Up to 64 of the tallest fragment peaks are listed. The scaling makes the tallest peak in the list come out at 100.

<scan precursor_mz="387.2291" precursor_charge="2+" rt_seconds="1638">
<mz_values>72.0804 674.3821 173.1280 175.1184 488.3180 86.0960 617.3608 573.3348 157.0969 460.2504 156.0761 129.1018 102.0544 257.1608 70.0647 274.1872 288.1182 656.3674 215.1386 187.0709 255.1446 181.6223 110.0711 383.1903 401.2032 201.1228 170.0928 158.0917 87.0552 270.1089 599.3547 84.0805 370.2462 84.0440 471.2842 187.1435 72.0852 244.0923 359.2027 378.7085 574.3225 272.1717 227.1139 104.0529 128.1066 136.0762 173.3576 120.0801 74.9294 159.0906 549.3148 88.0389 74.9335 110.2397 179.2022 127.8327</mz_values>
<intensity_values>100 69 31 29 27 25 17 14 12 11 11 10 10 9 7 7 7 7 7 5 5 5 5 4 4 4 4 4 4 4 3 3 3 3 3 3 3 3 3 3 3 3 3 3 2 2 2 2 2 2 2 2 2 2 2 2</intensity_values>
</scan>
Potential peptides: {"VGETLVR": "probable, 95%"}
Calculated mass: 772.4443 Da | Precursor error: -0.8 ppm | Share of listed intensity explained: 70% | Bonds covered: 5 of 6 | Measured neutral mass: 772.444 Da | Residues the ladder does not order: T4-L5
Peak assignments:
72.0804  immonium V
84.0440  immonium E-H2O
86.0960  immonium L/I
102.0544  immonium E
129.1018  a2
157.0969  b2
158.0917  y1-NH3
175.1184  y1
187.0709  GE internal
187.1435  TL-CO internal
215.1386  TL internal
257.1608  y2-NH3
270.1089  GET-H2O internal
274.1872  y2
288.1182  GET internal
370.2462  y3-NH3
401.2032  GETL internal
488.3180  y4
599.3547  y5-H2O
617.3608  y5
656.3674  y6-H2O
674.3821  y6

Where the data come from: The sample was prepared from Arabidopsis thaliana. The sample: genotype: DCS1 overexpression (YFP tag); treatment: immunoprecipitation bait DCS1 (YFP tag). Protein cleavage by trypsin. MS instrument: Orbitrap Fusion | fragmentation: HCD.